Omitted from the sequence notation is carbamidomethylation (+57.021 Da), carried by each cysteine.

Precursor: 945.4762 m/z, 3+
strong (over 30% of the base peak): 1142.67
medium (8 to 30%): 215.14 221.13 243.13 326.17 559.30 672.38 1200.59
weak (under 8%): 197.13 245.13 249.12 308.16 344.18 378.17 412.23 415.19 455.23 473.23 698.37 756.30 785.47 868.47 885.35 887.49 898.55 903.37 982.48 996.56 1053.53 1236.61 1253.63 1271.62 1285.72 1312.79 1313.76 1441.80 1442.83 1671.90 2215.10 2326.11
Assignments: y3 +HQK at 412.23; y4 +F at 559.30; y5 +L at 672.38; y6 +I at 785.47; y7 +L at 898.55; y9 +PF at 1142.67; y11 +GI at 1312.79; y12 +E at 1441.80; y14 +TE at 1671.90; y19 at 2215.10; b2 +EI at 243.13; b3 +T at 344.18; b3-H2O at 326.17; b4-H2O at 473.23; b8-H2O at 903.37; b22-H2O(2+) at 1271.62; a2 at 215.14; int(TF-CO) at 221.13; int(PF) at 245.13; int(TF) at 249.12; int(TFE) at 378.17
Proposed sequence: EITFEN[+0.9840]GEELTEEGIPFLILFHQK
Conf.: probable, 90%
PTMs: deamidation on N6 | Monoisotopic mass: 2833.4062 Da | Intensity explained: 74% | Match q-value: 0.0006

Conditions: Species of origin: Danio rerio. The digesting enzyme was trypsin. MS instrument: Q Exactive HF. Fragment peaks have been charge-reduced to 1+ wherever their charge could be determined.